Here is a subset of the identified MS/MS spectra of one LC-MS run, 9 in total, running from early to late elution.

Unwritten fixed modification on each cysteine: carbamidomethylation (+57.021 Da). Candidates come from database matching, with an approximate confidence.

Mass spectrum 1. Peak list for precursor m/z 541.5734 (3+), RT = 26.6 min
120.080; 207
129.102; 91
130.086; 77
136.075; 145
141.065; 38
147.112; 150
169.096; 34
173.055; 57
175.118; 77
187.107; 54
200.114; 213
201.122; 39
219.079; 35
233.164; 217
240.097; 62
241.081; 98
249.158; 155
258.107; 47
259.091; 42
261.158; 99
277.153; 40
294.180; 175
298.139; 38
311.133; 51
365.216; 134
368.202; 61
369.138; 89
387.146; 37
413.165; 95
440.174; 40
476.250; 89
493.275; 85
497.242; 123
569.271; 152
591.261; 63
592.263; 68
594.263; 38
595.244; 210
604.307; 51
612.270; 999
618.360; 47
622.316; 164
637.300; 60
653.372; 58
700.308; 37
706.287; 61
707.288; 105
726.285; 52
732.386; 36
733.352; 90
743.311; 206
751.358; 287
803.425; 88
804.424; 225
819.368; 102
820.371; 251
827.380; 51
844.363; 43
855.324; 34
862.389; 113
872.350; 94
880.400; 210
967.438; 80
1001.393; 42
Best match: [Carbamyl]-RPAEDMEEEQAFK
Confidence: 0.99
Could also be: n/a
Peak labels:
120.080; 207 "imm F"
129.102; 91 "y_1-H2O"
130.086; 77 "y_1-NH3"
136.075; 145 "n/a"
141.065; 38 "n/a"
147.112; 150 "y_1"
169.096; 34 "internal-PA"
173.055; 57 "n/a"
175.118; 77 "n/a"
187.107; 54 "n/a"
200.114; 213 "b_1"
201.122; 39 "n/a"
219.079; 35 "n/a"
233.164; 217 "n/a"
240.097; 62 "internal-EQ-H2O"
241.081; 98 "internal-EE-H2O"
249.158; 155 "n/a"
258.107; 47 "internal-EQ"
259.091; 42 "internal-EE"
261.158; 99 "n/a"
277.153; 40 "y_2-NH3"
294.180; 175 "y_2"
298.139; 38 "internal-PAE"
311.133; 51 "n/a"
365.216; 134 "y_3"
368.202; 61 "b_3"
369.138; 89 "internal-EEQ-H2O"
387.146; 37 "internal-EEQ"
413.165; 95 "internal-PAED"
440.174; 40 "n/a"
476.250; 89 "y_4-NH3"
493.275; 85 "y_4"
497.242; 123 "b_4"
569.271; 152 "n/a"
591.261; 63 "n/a"
592.263; 68 "n/a"
594.263; 38 "b_5-H2O"
595.244; 210 "b_5-NH3"
604.307; 51 "y_5-H2O"
612.270; 999 "b_5"
618.360; 47 "n/a"
622.316; 164 "y_5"
637.300; 60 "n/a"
653.372; 58 "n/a"
700.308; 37 "n/a"
706.287; 61 "n/a"
707.288; 105 "n/a"
726.285; 52 "b_6-NH3"
732.386; 36 "n/a"
733.352; 90 "y_6-H2O"
743.311; 206 "b_6"
751.358; 287 "y_6"
803.425; 88 "n/a"
804.424; 225 "n/a"
819.368; 102 "n/a"
820.371; 251 "n/a"
827.380; 51 "n/a"
844.363; 43 "a_7"
855.324; 34 "b_7-NH3"
862.389; 113 "y_7-H2O"
872.350; 94 "b_7"
880.400; 210 "y_7"
967.438; 80 "n/a"
1001.393; 42 "b_8"

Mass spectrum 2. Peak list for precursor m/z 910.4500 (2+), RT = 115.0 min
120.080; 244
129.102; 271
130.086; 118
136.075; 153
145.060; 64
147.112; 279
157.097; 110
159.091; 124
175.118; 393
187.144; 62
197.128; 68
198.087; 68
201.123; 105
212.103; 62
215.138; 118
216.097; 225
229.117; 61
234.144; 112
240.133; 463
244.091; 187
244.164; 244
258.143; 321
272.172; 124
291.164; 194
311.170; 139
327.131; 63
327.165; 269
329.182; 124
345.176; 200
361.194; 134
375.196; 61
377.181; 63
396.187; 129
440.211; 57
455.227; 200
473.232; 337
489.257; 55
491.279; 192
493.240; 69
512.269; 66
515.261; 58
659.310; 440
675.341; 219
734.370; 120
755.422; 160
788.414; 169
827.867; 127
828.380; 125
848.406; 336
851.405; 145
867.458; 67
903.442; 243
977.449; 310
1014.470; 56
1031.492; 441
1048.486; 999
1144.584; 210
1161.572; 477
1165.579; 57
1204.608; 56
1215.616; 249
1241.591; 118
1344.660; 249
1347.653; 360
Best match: [Carbamyl]-TLSQWIAENQDSLGSK
Confidence: 0.90
Could also be: n/a
Peak labels:
120.080; 244 "n/a"
129.102; 271 "y_1-H2O"
130.086; 118 "y_1-NH3"
136.075; 153 "n/a"
145.060; 64 "b_1"
147.112; 279 "y_1"
157.097; 110 "n/a"
159.091; 124 "imm W"
175.118; 393 "n/a"
187.144; 62 "n/a"
197.128; 68 "n/a"
198.087; 68 "internal-SQ-H2O"
201.123; 105 "internal-LS"
212.103; 62 "n/a"
215.138; 118 "n/a"
216.097; 225 "internal-SQ"
229.117; 61 "n/a"
234.144; 112 "y_2"
240.133; 463 "b_2-H2O"
244.091; 187 "internal-EN"
244.164; 244 "n/a"
258.143; 321 "b_2"
272.172; 124 "n/a"
291.164; 194 "y_3"
311.170; 139 "internal-LSQ-H2O"
327.131; 63 "n/a"
327.165; 269 "b_3-H2O"
329.182; 124 "internal-LSQ"
345.176; 200 "b_3"
361.194; 134 "n/a"
375.196; 61 "n/a"
377.181; 63 "n/a"
396.187; 129 "n/a"
440.211; 57 "n/a"
455.227; 200 "b_4-H2O"
473.232; 337 "b_4"
489.257; 55 "n/a"
491.279; 192 "y_5"
493.240; 69 "n/a"
512.269; 66 "n/a"
515.261; 58 "internal-LSQW"
659.310; 440 "b_5"
675.341; 219 "n/a"
734.370; 120 "y_7"
755.422; 160 "n/a"
788.414; 169 "n/a"
827.867; 127 "n/a"
828.380; 125 "n/a"
848.406; 336 "y_8"
851.405; 145 "n/a"
867.458; 67 "n/a"
903.442; 243 "n/a"
977.449; 310 "y_9"
1014.470; 56 "n/a"
1031.492; 441 "n/a"
1048.486; 999 "y_10"
1144.584; 210 "n/a"
1161.572; 477 "y_11"
1165.579; 57 "n/a"
1204.608; 56 "n/a"
1215.616; 249 "n/a"
1241.591; 118 "n/a"
1344.660; 249 "n/a"
1347.653; 360 "y_12"

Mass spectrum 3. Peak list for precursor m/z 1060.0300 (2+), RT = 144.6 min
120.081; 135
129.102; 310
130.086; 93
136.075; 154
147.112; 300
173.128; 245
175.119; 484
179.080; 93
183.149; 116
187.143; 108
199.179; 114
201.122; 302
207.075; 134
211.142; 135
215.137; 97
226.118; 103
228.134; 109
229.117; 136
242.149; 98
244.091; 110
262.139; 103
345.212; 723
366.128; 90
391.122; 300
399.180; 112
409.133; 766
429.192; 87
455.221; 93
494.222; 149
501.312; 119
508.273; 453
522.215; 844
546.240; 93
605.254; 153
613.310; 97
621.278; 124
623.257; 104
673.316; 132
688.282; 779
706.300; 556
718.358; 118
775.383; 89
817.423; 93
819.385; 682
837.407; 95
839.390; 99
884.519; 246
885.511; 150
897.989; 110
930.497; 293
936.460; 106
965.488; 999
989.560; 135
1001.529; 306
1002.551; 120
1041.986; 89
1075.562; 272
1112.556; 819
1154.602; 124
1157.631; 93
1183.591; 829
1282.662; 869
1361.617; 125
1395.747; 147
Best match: [Carbamyl]-YSDLTTLVAFPSSSVYPTK
Confidence: 0.99
Could also be: n/a
Peak labels:
120.081; 135 "imm F"
129.102; 310 "y_1-H2O"
130.086; 93 "y_1-NH3"
136.075; 154 "imm Y"
147.112; 300 "y_1"
173.128; 245 "n/a"
175.119; 484 "n/a"
179.080; 93 "a_1"
183.149; 116 "n/a"
187.143; 108 "internal-LT-CO"
199.179; 114 "n/a"
201.122; 302 "internal-DL-CO"
207.075; 134 "b_1"
211.142; 135 "n/a"
215.137; 97 "internal-LT"
226.118; 103 "n/a"
228.134; 109 "n/a"
229.117; 136 "internal-DL"
242.149; 98 "n/a"
244.091; 110 "n/a"
262.139; 103 "n/a"
345.212; 723 "y_3"
366.128; 90 "n/a"
391.122; 300 "b_3-H2O"
399.180; 112 "n/a"
409.133; 766 "b_3"
429.192; 87 "n/a"
455.221; 93 "n/a"
494.222; 149 "a_4"
501.312; 119 "n/a"
508.273; 453 "y_4"
522.215; 844 "b_4"
546.240; 93 "n/a"
605.254; 153 "b_5-H2O"
613.310; 97 "n/a"
621.278; 124 "n/a"
623.257; 104 "n/a"
673.316; 132 "n/a"
688.282; 779 "n/a"
706.300; 556 "b_6-H2O"
718.358; 118 "n/a"
775.383; 89 "n/a"
817.423; 93 "n/a"
819.385; 682 "b_7-H2O"
837.407; 95 "n/a"
839.390; 99 "n/a"
884.519; 246 "n/a"
885.511; 150 "n/a"
897.989; 110 "n/a"
930.497; 293 "n/a"
936.460; 106 "b_8"
965.488; 999 "y_9"
989.560; 135 "n/a"
1001.529; 306 "n/a"
1002.551; 120 "n/a"
1041.986; 89 "n/a"
1075.562; 272 "n/a"
1112.556; 819 "y_10"
1154.602; 124 "n/a"
1157.631; 93 "n/a"
1183.591; 829 "y_11"
1282.662; 869 "y_12"
1361.617; 125 "n/a"
1395.747; 147 "y_13"

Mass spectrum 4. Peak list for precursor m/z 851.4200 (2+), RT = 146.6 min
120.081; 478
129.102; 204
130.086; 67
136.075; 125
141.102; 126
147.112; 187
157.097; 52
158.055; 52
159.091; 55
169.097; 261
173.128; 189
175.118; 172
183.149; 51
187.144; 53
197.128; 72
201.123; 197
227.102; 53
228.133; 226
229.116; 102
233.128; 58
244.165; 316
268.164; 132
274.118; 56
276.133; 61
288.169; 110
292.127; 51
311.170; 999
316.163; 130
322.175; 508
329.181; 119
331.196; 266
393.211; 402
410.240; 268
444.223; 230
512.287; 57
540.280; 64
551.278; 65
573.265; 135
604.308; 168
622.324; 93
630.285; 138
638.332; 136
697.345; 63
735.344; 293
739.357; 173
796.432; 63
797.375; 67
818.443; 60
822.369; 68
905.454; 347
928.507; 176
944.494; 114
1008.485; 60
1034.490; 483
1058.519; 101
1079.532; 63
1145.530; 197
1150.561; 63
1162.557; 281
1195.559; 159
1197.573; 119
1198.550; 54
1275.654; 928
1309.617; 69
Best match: [Gln->pyro-Glu]-QLPAFQEGIMSWSPK
Confidence: 0.90
Could also be: n/a
Peak labels:
120.081; 478 "imm F"
129.102; 204 "y_1-H2O"
130.086; 67 "y_1-NH3"
136.075; 125 "n/a"
141.102; 126 "internal-PA-CO"
147.112; 187 "y_1"
157.097; 52 "n/a"
158.055; 52 "n/a"
159.091; 55 "imm W"
169.097; 261 "internal-PA"
173.128; 189 "n/a"
175.118; 172 "n/a"
183.149; 51 "n/a"
187.144; 53 "n/a"
197.128; 72 "a_2"
201.123; 197 "n/a"
227.102; 53 "n/a"
228.133; 226 "n/a"
229.116; 102 "n/a"
233.128; 58 "n/a"
244.165; 316 "y_2"
268.164; 132 "n/a"
274.118; 56 "internal-SW"
276.133; 61 "internal-FQ"
288.169; 110 "n/a"
292.127; 51 "n/a"
311.170; 999 "n/a"
316.163; 130 "internal-PAF"
322.175; 508 "b_3"
329.181; 119 "n/a"
331.196; 266 "y_3"
393.211; 402 "b_4"
410.240; 268 "n/a"
444.223; 230 "y_8-H2O 2+"
512.287; 57 "a_5"
540.280; 64 "b_5"
551.278; 65 "n/a"
573.265; 135 "y_10-NH3 2+"
604.308; 168 "y_5"
622.324; 93 "n/a"
630.285; 138 "internal-PAFQEG"
638.332; 136 "n/a"
697.345; 63 "n/a"
735.344; 293 "y_6"
739.357; 173 "y_13 2+"
796.432; 63 "n/a"
797.375; 67 "b_7"
818.443; 60 "n/a"
822.369; 68 "n/a"
905.454; 347 "y_8"
928.507; 176 "n/a"
944.494; 114 "n/a"
1008.485; 60 "n/a"
1034.490; 483 "y_9"
1058.519; 101 "n/a"
1079.532; 63 "n/a"
1145.530; 197 "y_10-NH3"
1150.561; 63 "n/a"
1162.557; 281 "y_10"
1195.559; 159 "n/a"
1197.573; 119 "n/a"
1198.550; 54 "n/a"
1275.654; 928 "n/a"
1309.617; 69 "y_11"

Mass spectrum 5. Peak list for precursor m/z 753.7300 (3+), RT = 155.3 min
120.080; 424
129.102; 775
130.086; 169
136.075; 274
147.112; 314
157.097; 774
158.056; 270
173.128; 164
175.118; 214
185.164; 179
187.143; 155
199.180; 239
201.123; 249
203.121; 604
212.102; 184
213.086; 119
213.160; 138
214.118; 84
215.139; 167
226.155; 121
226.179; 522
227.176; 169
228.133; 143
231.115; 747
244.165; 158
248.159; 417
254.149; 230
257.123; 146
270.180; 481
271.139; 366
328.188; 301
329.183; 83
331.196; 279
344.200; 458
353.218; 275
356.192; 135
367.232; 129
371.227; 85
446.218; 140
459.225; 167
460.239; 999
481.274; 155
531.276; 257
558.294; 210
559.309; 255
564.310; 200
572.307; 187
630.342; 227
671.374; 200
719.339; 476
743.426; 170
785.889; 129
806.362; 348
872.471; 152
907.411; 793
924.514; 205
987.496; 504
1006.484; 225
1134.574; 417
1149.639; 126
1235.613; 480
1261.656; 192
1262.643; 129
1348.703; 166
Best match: MVLVDLPGVINTVTSGMAPDTK isolated at M+1
Confidence: 0.90
Could also be: n/a
Peak labels:
120.080; 424 "n/a"
129.102; 775 "y_1-H2O"
130.086; 169 "y_1-NH3"
136.075; 274 "n/a"
147.112; 314 "y_1"
157.097; 774 "n/a"
158.056; 270 "n/a"
173.128; 164 "n/a"
175.118; 214 "n/a"
185.164; 179 "n/a"
187.143; 155 "n/a"
199.180; 239 "n/a"
201.123; 249 "n/a"
203.121; 604 "a_2"
212.102; 184 "n/a"
213.086; 119 "n/a"
213.160; 138 "n/a"
214.118; 84 "n/a"
215.139; 167 "n/a"
226.155; 121 "n/a"
226.179; 522 "n/a"
227.176; 169 "n/a"
228.133; 143 "n/a"
231.115; 747 "b_2"
244.165; 158 "n/a"
248.159; 417 "y_2"
254.149; 230 "internal-PGV"
257.123; 146 "n/a"
270.180; 481 "internal-GVI"
271.139; 366 "n/a"
328.188; 301 "internal-LVD"
329.183; 83 "internal-INT"
331.196; 279 "n/a"
344.200; 458 "b_3"
353.218; 275 "n/a"
356.192; 135 "n/a"
367.232; 129 "internal-LPGV"
371.227; 85 "n/a"
446.218; 140 "n/a"
459.225; 167 "n/a"
460.239; 999 "y_4"
481.274; 155 "internal-PGVIN"
531.276; 257 "y_5"
558.294; 210 "b_5"
559.309; 255 "n/a"
564.310; 200 "n/a"
572.307; 187 "n/a"
630.342; 227 "n/a"
671.374; 200 "b_6"
719.339; 476 "y_7"
743.426; 170 "n/a"
785.889; 129 "y_16-NH3 2+"
806.362; 348 "y_8"
872.471; 152 "n/a"
907.411; 793 "y_9"
924.514; 205 "b_9"
987.496; 504 "n/a"
1006.484; 225 "y_10"
1134.574; 417 "n/a"
1149.639; 126 "n/a"
1235.613; 480 "n/a"
1261.656; 192 "n/a"
1262.643; 129 "n/a"
1348.703; 166 "n/a"

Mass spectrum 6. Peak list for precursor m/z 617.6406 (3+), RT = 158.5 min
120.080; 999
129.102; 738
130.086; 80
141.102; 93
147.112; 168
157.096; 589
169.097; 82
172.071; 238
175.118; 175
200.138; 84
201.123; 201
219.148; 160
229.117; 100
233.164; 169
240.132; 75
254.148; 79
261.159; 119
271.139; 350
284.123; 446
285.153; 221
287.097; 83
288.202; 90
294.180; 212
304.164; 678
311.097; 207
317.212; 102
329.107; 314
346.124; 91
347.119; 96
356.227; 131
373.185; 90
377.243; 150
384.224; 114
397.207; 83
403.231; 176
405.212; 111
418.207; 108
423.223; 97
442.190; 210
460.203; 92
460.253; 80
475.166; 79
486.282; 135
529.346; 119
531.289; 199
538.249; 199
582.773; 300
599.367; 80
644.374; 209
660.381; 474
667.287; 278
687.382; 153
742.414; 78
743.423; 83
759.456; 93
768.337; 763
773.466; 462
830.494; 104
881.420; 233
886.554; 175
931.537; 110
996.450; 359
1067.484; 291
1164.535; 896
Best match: [Carbamyl]-LFVGNLPADITEDEFK
Confidence: 0.99
Could also be: n/a
Peak labels:
120.080; 999 "imm F"
129.102; 738 "a_1"
130.086; 80 "y_1-NH3"
141.102; 93 "internal-PA-CO"
147.112; 168 "y_1"
157.096; 589 "b_1"
169.097; 82 "internal-PA"
172.071; 238 "internal-GN"
175.118; 175 "n/a"
200.138; 84 "n/a"
201.123; 201 "internal-DI-CO"
219.148; 160 "n/a"
229.117; 100 "internal-DI"
233.164; 169 "n/a"
240.132; 75 "n/a"
254.148; 79 "n/a"
261.159; 119 "n/a"
271.139; 350 "internal-VGN"
284.123; 446 "internal-PAD"
285.153; 221 "internal-GNL"
287.097; 83 "n/a"
288.202; 90 "n/a"
294.180; 212 "y_2"
304.164; 678 "b_2"
311.097; 207 "n/a"
317.212; 102 "n/a"
329.107; 314 "n/a"
346.124; 91 "internal-TED"
347.119; 96 "n/a"
356.227; 131 "n/a"
373.185; 90 "n/a"
377.243; 150 "n/a"
384.224; 114 "internal-VGNL"
397.207; 83 "internal-LPAD"
403.231; 176 "b_3"
405.212; 111 "y_3-H2O"
418.207; 108 "internal-FVGN"
423.223; 97 "y_3"
442.190; 210 "n/a"
460.203; 92 "n/a"
460.253; 80 "b_4"
475.166; 79 "internal-TEDE"
486.282; 135 "n/a"
529.346; 119 "n/a"
531.289; 199 "n/a"
538.249; 199 "y_4"
582.773; 300 "y_10 2+"
599.367; 80 "n/a"
644.374; 209 "n/a"
660.381; 474 "n/a"
667.287; 278 "y_5"
687.382; 153 "b_6"
742.414; 78 "n/a"
743.423; 83 "n/a"
759.456; 93 "n/a"
768.337; 763 "y_6"
773.466; 462 "n/a"
830.494; 104 "n/a"
881.420; 233 "y_7"
886.554; 175 "n/a"
931.537; 110 "n/a"
996.450; 359 "y_8"
1067.484; 291 "y_9"
1164.535; 896 "y_10"

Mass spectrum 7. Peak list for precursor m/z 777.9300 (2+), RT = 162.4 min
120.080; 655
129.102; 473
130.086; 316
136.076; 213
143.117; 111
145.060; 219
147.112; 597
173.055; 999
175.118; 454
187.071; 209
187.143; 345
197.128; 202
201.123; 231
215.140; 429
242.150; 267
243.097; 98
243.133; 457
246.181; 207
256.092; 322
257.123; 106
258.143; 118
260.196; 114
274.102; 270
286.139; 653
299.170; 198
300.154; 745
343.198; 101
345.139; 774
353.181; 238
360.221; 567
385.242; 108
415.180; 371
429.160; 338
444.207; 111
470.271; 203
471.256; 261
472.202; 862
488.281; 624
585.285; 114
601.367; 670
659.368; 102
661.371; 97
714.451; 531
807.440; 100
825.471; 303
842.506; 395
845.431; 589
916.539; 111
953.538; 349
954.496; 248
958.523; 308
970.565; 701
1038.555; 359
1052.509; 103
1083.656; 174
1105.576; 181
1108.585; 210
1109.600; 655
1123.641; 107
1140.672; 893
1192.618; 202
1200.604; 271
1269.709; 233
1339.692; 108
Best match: [Carbamyl]-ELEGLQQLLQNVK
Confidence: 0.90
Could also be: n/a
Peak labels:
120.080; 655 "n/a"
129.102; 473 "y_1-H2O"
130.086; 316 "y_1-NH3"
136.076; 213 "n/a"
143.117; 111 "n/a"
145.060; 219 "a_1"
147.112; 597 "y_1"
173.055; 999 "b_1"
175.118; 454 "n/a"
187.071; 209 "internal-EG"
187.143; 345 "n/a"
197.128; 202 "n/a"
201.123; 231 "n/a"
215.140; 429 "internal-LE-CO"
242.150; 267 "internal-LQ"
243.097; 98 "n/a"
243.133; 457 "internal-LE"
246.181; 207 "y_2"
256.092; 322 "n/a"
257.123; 106 "internal-QQ"
258.143; 118 "a_2"
260.196; 114 "n/a"
274.102; 270 "n/a"
286.139; 653 "b_2"
299.170; 198 "internal-GLQ"
300.154; 745 "internal-LEG"
343.198; 101 "y_3-NH3"
345.139; 774 "n/a"
353.181; 238 "n/a"
360.221; 567 "y_3"
385.242; 108 "n/a"
415.180; 371 "b_3"
429.160; 338 "n/a"
444.207; 111 "a_4"
470.271; 203 "y_4-H2O"
471.256; 261 "y_4-NH3"
472.202; 862 "b_4"
488.281; 624 "y_4"
585.285; 114 "b_5"
601.367; 670 "y_5"
659.368; 102 "n/a"
661.371; 97 "n/a"
714.451; 531 "y_6"
807.440; 100 "n/a"
825.471; 303 "y_7-NH3"
842.506; 395 "y_7"
845.431; 589 "n/a"
916.539; 111 "n/a"
953.538; 349 "y_8-NH3"
954.496; 248 "b_8"
958.523; 308 "n/a"
970.565; 701 "y_8"
1038.555; 359 "n/a"
1052.509; 103 "n/a"
1083.656; 174 "y_9"
1105.576; 181 "n/a"
1108.585; 210 "n/a"
1109.600; 655 "n/a"
1123.641; 107 "y_10-NH3"
1140.672; 893 "y_10"
1192.618; 202 "n/a"
1200.604; 271 "n/a"
1269.709; 233 "y_11"
1339.692; 108 "n/a"

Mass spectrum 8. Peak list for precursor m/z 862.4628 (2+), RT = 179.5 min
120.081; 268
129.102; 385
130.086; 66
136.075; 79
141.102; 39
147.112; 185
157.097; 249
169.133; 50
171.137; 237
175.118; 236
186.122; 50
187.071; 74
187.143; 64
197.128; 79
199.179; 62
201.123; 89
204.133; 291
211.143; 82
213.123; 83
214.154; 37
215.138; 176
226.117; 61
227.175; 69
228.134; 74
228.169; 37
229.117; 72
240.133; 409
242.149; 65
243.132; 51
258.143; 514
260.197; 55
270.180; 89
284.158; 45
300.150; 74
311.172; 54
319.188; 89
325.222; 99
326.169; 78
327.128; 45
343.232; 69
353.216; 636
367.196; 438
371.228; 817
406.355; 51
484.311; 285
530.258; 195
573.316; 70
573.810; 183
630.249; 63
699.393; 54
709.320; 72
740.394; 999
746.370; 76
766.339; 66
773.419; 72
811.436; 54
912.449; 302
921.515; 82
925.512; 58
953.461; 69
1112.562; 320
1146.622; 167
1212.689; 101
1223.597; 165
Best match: [Carbamyl]-LTILQSLGDPLYYGK
Confidence: 0.99
Could also be: n/a
Peak labels:
120.081; 268 "n/a"
129.102; 385 "a_1"
130.086; 66 "y_1-NH3"
136.075; 79 "imm Y"
141.102; 39 "n/a"
147.112; 185 "y_1"
157.097; 249 "b_1"
169.133; 50 "n/a"
171.137; 237 "n/a"
175.118; 236 "n/a"
186.122; 50 "y_2-H2O"
187.071; 74 "n/a"
187.143; 64 "internal-TI-CO"
197.128; 79 "internal-TI-H2O"
199.179; 62 "internal-IL-CO"
201.123; 89 "internal-SL"
204.133; 291 "y_2"
211.143; 82 "internal-PL"
213.123; 83 "n/a"
214.154; 37 "internal-LQ-CO"
215.138; 176 "internal-TI"
226.117; 61 "n/a"
227.175; 69 "internal-IL"
228.134; 74 "n/a"
228.169; 37 "n/a"
229.117; 72 "n/a"
240.133; 409 "b_2-H2O"
242.149; 65 "internal-LQ"
243.132; 51 "n/a"
258.143; 514 "b_2"
260.197; 55 "n/a"
270.180; 89 "n/a"
284.158; 45 "n/a"
300.150; 74 "n/a"
311.172; 54 "n/a"
319.188; 89 "n/a"
325.222; 99 "n/a"
326.169; 78 "internal-DPL"
327.128; 45 "n/a"
343.232; 69 "a_3"
353.216; 636 "b_3-H2O"
367.196; 438 "y_3"
371.228; 817 "b_3"
406.355; 51 "n/a"
484.311; 285 "b_4"
530.258; 195 "y_4"
573.316; 70 "n/a"
573.810; 183 "n/a"
630.249; 63 "n/a"
699.393; 54 "b_6"
709.320; 72 "n/a"
740.394; 999 "y_6"
746.370; 76 "n/a"
766.339; 66 "n/a"
773.419; 72 "n/a"
811.436; 54 "n/a"
912.449; 302 "y_8"
921.515; 82 "n/a"
925.512; 58 "n/a"
953.461; 69 "n/a"
1112.562; 320 "y_10"
1146.622; 167 "n/a"
1212.689; 101 "n/a"
1223.597; 165 "y_11-NH3"

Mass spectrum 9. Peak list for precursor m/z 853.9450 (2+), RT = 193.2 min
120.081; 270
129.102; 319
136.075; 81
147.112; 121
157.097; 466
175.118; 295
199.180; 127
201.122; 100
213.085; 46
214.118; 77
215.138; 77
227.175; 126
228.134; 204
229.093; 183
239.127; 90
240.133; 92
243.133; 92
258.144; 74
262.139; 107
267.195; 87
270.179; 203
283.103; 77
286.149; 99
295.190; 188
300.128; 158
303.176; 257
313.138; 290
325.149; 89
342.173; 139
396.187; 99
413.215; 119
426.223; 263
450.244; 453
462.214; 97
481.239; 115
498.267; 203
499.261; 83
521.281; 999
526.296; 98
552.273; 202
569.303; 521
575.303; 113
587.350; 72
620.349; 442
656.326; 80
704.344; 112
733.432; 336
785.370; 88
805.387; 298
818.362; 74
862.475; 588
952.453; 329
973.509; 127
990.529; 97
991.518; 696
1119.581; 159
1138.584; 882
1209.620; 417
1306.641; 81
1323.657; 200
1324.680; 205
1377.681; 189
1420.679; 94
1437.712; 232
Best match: [Carbamyl]-LLNNAFEELVAFQR
Confidence: 0.99
Could also be: n/a
Peak labels:
120.081; 270 "imm F"
129.102; 319 "a_1"
136.075; 81 "n/a"
147.112; 121 "n/a"
157.097; 466 "b_1"
175.118; 295 "y_1"
199.180; 127 "n/a"
201.122; 100 "n/a"
213.085; 46 "n/a"
214.118; 77 "n/a"
215.138; 77 "internal-EL-CO"
227.175; 126 "n/a"
228.134; 204 "internal-LN"
229.093; 183 "internal-NN"
239.127; 90 "n/a"
240.133; 92 "n/a"
243.133; 92 "internal-EL"
258.144; 74 "n/a"
262.139; 107 "n/a"
267.195; 87 "n/a"
270.179; 203 "b_2"
283.103; 77 "n/a"
286.149; 99 "y_2-NH3"
295.190; 188 "n/a"
300.128; 158 "internal-NNA"
303.176; 257 "y_2"
313.138; 290 "n/a"
325.149; 89 "n/a"
342.173; 139 "internal-LNN"
396.187; 99 "n/a"
413.215; 119 "internal-LNNA"
426.223; 263 "n/a"
450.244; 453 "y_3"
462.214; 97 "n/a"
481.239; 115 "b_4-NH3"
498.267; 203 "b_4"
499.261; 83 "n/a"
521.281; 999 "y_4"
526.296; 98 "n/a"
552.273; 202 "b_5-NH3"
569.303; 521 "b_5"
575.303; 113 "n/a"
587.350; 72 "n/a"
620.349; 442 "y_5"
656.326; 80 "n/a"
704.344; 112 "n/a"
733.432; 336 "y_6"
785.370; 88 "n/a"
805.387; 298 "n/a"
818.362; 74 "n/a"
862.475; 588 "y_7"
952.453; 329 "n/a"
973.509; 127 "y_8-H2O"
990.529; 97 "n/a"
991.518; 696 "y_8"
1119.581; 159 "n/a"
1138.584; 882 "y_9"
1209.620; 417 "y_10"
1306.641; 81 "y_11-NH3"
1323.657; 200 "y_11"
1324.680; 205 "n/a"
1377.681; 189 "n/a"
1420.679; 94 "y_12-NH3"
1437.712; 232 "y_12"

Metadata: Organism: Homo sapiens. Experimental condition: run type: fraction series; strain: HEK293; material: cells; dose: 1 mg peptide; fraction: 01. Cleaved with trypsin. Acquired with HCD fragmentation.